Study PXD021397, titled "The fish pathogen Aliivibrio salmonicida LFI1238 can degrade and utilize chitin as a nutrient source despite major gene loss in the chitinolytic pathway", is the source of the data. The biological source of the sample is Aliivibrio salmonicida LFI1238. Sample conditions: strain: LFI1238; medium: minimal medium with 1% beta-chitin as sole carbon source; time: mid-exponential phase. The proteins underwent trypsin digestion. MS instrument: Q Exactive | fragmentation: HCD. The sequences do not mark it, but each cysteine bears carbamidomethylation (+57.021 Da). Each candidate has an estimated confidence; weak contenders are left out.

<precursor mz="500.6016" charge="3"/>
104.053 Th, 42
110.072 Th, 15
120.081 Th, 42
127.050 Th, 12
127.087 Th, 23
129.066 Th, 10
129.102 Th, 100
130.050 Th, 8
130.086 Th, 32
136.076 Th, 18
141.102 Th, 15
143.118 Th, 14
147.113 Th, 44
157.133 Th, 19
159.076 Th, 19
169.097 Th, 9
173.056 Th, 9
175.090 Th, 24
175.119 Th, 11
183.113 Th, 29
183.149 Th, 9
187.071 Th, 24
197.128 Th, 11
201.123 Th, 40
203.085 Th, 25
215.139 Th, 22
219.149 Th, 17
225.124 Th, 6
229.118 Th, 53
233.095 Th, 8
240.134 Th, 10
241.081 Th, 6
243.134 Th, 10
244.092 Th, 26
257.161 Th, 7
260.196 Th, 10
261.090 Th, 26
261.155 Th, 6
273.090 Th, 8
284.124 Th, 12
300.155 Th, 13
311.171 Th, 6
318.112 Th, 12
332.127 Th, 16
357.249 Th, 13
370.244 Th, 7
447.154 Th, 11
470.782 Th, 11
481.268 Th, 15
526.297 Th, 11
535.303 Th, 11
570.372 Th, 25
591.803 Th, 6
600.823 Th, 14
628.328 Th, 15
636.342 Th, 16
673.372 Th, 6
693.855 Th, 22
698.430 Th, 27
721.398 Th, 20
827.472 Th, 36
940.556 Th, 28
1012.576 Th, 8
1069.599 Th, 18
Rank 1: IDAMELEQGRPLK
Reliability: 99%
Modifications: none
Calculated mass: 1498.7814 Da
Explained intensity: 50%
Backbone bonds with an ion: 11 of 12
Source protein: Recombination-associated protein RdgC (rdgC, B6EK88)
Protein positions: 88-100
Measured neutral mass: 1498.783 Da
Order not fixed by the main ion series: G9-R10
Peak assignments:
104.05 imm(M)
129.10 y1-H2O
130.09 y1-NH3
147.11 y1
201.12 a2
229.12 b2
260.20 y2
300.16 b3
318.11 int. DAM
332.13 int. AME
357.25 y3
447.15 int. DAME
470.78 y8 2+
526.30 y9-H2O 2+
535.30 y9 2+
570.37 y5
600.82 y10 2+
636.34 y11 2+
693.86 y12 2+
698.43 y6
827.47 y7
940.56 y8
1069.60 y9